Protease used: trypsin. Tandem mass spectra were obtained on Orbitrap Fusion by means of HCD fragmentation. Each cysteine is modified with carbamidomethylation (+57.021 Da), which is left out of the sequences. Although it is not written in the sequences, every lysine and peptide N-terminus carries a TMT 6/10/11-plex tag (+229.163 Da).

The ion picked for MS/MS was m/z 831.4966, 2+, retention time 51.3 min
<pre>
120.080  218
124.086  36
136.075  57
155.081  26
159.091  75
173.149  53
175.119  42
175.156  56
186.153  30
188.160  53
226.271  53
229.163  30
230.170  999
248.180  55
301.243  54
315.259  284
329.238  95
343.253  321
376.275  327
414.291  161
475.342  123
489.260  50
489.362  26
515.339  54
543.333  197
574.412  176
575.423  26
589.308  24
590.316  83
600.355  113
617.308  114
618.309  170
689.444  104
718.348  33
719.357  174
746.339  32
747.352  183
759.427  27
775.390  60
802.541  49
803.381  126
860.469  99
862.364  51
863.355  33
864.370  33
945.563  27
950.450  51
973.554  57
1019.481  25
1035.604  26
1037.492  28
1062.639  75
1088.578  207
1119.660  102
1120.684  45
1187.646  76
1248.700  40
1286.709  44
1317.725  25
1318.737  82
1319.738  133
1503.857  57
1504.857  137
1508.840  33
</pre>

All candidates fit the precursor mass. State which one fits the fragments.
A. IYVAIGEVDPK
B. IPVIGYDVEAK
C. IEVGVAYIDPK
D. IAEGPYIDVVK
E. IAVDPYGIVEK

Answer D: IAEGPYIDVVK. b and y ions matched in the spectrum: 4 for A, 4 for B, 4 for C, 17 for D and 6 for E.

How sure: near certain, 99%
Fragment assignments: imm Y at 136.075, int GP at 155.081, whole tag at 230.170, a1 at 315.259, b1 at 343.253, y1 at 376.275, b2 at 414.291, y2 at 475.342, a3 at 515.339, b3 at 543.333, y3 at 574.412, b4 at 600.355, y4 at 689.444, b6 at 860.469, a7 at 945.563, b7 at 973.554, y7 at 1062.639, b8 at 1088.578, y8 at 1119.660, b9 at 1187.646, y9 at 1248.700, b10 at 1286.709, y10 at 1319.738